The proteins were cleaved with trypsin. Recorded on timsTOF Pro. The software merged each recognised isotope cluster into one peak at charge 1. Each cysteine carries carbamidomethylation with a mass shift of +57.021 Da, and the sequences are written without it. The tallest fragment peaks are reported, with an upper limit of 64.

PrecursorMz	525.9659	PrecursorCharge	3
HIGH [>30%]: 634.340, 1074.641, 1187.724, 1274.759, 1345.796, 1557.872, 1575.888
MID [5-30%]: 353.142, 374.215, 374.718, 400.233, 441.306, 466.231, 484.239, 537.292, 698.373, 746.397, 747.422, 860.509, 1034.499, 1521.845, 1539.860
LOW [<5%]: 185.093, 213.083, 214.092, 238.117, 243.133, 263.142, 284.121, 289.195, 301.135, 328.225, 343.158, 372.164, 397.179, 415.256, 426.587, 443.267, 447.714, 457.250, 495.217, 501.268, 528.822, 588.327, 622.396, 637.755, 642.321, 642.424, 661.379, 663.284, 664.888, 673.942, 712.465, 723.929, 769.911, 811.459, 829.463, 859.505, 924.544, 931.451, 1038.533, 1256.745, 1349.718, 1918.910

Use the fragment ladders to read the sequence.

The precursor at m/z 525.9659, charge 3+, has a neutral mass of 1574.876 Da.

y ladder as read from the C-terminus, with water plus a proton (19.018) as the base:
y(n) 400.233: +381.215 = a stretch that the mass alone does not identify
y(n) 537.292: +137.059 = H
y(n) 634.340: +97.048 = P
y(n) 747.422: +113.082 = L/I
y(n) 860.509: +113.087 = L/I
y(n) 1074.641: +214.132 = a gap that fits L/I + T (order open)
y(n) 1187.724: +113.083 = L/I
y(n) 1274.759: +87.035 = S
y(n) 1345.796: +71.037 = A
End of the y ladder to MH+: 230.09 = a gap that fits E + T (order open)

Reading, N- to C-terminus: {230.09}ASL{214.132}LLPH{381.215} (unresolved stretches are given as masses). L = Leu or Ile.

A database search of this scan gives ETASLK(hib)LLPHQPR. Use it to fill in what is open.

ET weighs 230.090, for the gap of 230.09.
K(hib) weighs 214.132, for the gap of 214.132.
QPR weighs 381.212, for the gap of 381.215.
The whole peptide comes to 1574.878 Da, against 1574.876 measured.

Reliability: 0.90
Fragment annotation:
400.233  y3
537.292  y4
634.340  y5
747.422  y6
374.215  y6++
860.509  y7
1074.641  y8
1187.724  y9
1274.759  y10
1345.796  y11
723.929  y12++
829.463  b7
1256.745  y10-H2O
664.888  y11-NH3++
284.121  b3-H2O
484.239  b5-H2O
698.373  b6-H2O
811.459  b7-H2O
924.544  b8-H2O
1575.888  precursor
328.225  LK(hib) internal
415.256  SLK(hib) internal
441.306  LK(hib)L internal